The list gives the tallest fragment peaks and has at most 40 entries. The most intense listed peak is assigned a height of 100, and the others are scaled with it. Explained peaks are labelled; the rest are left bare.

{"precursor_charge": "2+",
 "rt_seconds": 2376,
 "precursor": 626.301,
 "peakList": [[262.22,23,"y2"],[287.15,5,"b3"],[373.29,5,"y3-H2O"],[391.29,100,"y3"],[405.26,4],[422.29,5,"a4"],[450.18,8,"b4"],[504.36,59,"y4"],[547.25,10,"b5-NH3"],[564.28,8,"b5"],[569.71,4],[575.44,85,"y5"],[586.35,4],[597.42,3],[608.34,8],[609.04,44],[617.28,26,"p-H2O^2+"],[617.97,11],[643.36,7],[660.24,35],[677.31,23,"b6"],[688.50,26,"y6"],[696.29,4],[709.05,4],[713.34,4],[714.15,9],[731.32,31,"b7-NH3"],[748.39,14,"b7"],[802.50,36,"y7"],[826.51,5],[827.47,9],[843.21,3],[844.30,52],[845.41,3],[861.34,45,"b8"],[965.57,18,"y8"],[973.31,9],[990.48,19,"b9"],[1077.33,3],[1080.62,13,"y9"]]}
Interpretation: GNDYNLAIESR (confidence 99%)
Theoretical neutral mass: 1250.5891 Da | Share of listed intensity explained: 71% | Backbone bonds with an ion: 8 of 10 | Order taken from the database: G1-N2, S10-R11

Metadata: Material from Magallana gigas was analysed. The sample: material: gill mitochondria. Digestion was done with trypsin. Fragment ions were generated by CID. Fragments were measured at unit resolution, so match them within 0.5 m/z.